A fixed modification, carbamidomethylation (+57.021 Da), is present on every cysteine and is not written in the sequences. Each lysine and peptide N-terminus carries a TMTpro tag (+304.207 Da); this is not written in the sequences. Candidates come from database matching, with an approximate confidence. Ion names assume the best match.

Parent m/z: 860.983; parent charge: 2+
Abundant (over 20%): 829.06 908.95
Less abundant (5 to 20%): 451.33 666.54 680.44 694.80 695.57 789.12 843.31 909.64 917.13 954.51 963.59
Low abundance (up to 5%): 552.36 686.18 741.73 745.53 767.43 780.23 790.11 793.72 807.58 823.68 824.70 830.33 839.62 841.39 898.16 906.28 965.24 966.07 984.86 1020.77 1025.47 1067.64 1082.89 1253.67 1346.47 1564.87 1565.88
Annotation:
ion	m/z
y1 +K	451.33
y4 +LNE	807.58
y5 +M[Oxidation]	954.51
y6 +L	1067.64
b3 +YWL	767.43
Ranked matches:
1. YWLM[Oxidation]LNEK | 0.90
PTMs: oxidation on M4
Monoisotopic mass: 1719.9515 Da
Explained intensity: 8%
Bond coverage: 4 of 7
Protein match: Prostaglandin E synthase 2 (PTGES2, Q9H7Z7)
Protein positions: 209-216
Protein's organism: Homo sapiens
Neutral mass: 1719.951 Da
Order not fixed by the main ion series: Y1-W2, L5-E7

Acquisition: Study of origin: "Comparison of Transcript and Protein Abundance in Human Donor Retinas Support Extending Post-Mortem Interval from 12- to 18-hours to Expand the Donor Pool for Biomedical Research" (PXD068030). The sample material stems from Homo sapiens. Recorded for this sample: material: retina (macular punch inferior to fovea); mixed in multiplex: post-mortem interval 12 h and 18 h, 7 donors; fraction: high pH fraction 34% acetonitrile. The peptides come from proteins digested with trypsin. Which instrument and fragmentation? Orbitrap Eclipse and CID. MS2 resolution: low (0.5 m/z tolerance).